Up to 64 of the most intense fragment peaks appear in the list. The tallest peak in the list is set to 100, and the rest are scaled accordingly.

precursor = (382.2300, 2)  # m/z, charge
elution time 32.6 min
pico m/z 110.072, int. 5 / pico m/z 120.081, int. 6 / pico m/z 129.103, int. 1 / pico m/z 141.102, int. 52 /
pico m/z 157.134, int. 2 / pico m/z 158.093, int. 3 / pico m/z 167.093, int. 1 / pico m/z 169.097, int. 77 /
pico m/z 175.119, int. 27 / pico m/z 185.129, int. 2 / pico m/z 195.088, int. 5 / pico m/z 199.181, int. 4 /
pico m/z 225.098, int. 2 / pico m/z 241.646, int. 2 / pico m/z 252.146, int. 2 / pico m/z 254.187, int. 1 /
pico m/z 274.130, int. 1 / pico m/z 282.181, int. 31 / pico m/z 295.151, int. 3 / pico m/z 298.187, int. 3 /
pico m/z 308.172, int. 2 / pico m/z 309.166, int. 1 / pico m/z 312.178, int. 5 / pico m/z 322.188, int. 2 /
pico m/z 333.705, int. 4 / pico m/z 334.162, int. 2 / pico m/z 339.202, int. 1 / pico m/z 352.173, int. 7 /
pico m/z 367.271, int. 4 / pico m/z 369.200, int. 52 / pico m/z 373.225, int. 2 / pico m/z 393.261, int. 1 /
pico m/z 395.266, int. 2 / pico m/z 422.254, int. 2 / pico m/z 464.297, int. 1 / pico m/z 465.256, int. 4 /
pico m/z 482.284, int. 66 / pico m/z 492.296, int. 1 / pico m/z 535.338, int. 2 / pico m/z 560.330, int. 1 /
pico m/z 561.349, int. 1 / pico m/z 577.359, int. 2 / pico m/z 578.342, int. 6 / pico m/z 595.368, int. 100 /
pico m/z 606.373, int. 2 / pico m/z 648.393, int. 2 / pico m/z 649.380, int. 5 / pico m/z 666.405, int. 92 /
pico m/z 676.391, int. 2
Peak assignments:
| m/z | ion |
|---|---|
| 595.368 | y5 |
| 666.405 | y6 |
| 169.097 | b2 |
| 482.284 | y4 |
| 141.102 | a2 |
| 369.200 | y3 |
| 282.181 | b3 |
| 175.119 | y1 |
| 352.173 | y3-NH3 |
| 578.342 | y5-NH3 |
| 649.380 | y6-NH3 |
| 110.072 | immonium H |
| 312.178 | y2 |
| 195.088 | int. GH |
| 367.271 | a4 |
| 465.256 | y4-NH3 |
| 333.705 | y6^2 |
| 298.187 | y5^2 |
| 295.151 | y2-NH3 |
| 158.093 | y1-NH3 |
| 157.134 | int. AL-CO |
| 395.266 | b4 |
| 241.646 | y4^2 |
| 185.129 | int. AL |
| 373.225 | parent-H2O^2 |
| 308.172 | int. IGH |
| 254.187 | a3 |
| 167.093 | int. GH-CO |
Likeliest peptide: PALIGHR, probability 90%
Molecular formula: C34H58N12O8; Monoisotopic mass: 762.4501 Da; Mass error: -6.0 ppm; Bond coverage: 6 of 6; Protein: Glycerophosphodiester phosphodiesterase domain-containing protein 5 (GDPD5, Q8WTR4); Location: 228-234; Protein's organism: Homo sapiens

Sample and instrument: Organism(s): Homo sapiens. For digestion, trypsin was used. Fragmentation by HCD.